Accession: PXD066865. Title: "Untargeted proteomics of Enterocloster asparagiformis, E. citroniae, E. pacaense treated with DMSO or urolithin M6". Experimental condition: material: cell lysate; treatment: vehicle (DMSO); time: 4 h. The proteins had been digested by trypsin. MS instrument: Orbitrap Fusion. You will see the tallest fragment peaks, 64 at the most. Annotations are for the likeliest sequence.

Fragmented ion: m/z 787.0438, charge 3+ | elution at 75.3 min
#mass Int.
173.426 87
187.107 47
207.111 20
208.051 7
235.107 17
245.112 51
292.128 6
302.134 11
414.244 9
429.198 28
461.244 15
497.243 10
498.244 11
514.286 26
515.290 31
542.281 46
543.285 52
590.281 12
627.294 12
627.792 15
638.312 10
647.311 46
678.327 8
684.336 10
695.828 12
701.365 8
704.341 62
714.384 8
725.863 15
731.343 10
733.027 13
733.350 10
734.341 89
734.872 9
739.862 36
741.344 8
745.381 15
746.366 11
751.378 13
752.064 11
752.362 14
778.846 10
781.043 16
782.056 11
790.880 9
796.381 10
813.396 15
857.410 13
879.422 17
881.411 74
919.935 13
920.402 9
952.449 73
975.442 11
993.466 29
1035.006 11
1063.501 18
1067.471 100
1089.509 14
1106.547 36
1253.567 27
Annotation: 207.11: a2, 235.11: b2, 292.13: b3, 302.13: int. K[Carboxymethyl]D, 461.24: y4, 497.24: b9^2, 590.28: y5, 627.29: y11^2, 627.79: y11^2 13C, 638.31: b11-NH3^2, 647.31: y6, 695.83: b12-NH3^2, 704.34: b12^2, 731.34: b13-NH3^2, 733.35: b7-H2O, 734.34: y7, 739.86: b13^2, 781.04: parent-H2O^3, 796.38: y14-NH3^2, 813.40: b14^2, 879.42: b8, 881.41: y8, 919.94: y16^2, 952.45: y9, 975.44: b9-H2O, 993.47: b9, 1067.47: y10, 1089.51: b10-NH3, 1106.55: b10, 1253.57: y11
Suggested sequence: YAGTKTEQNLK[Carboxymethyl]DAFSGESQAR
Confidence: 75%
Precursor neutral mass: 2358.110 Da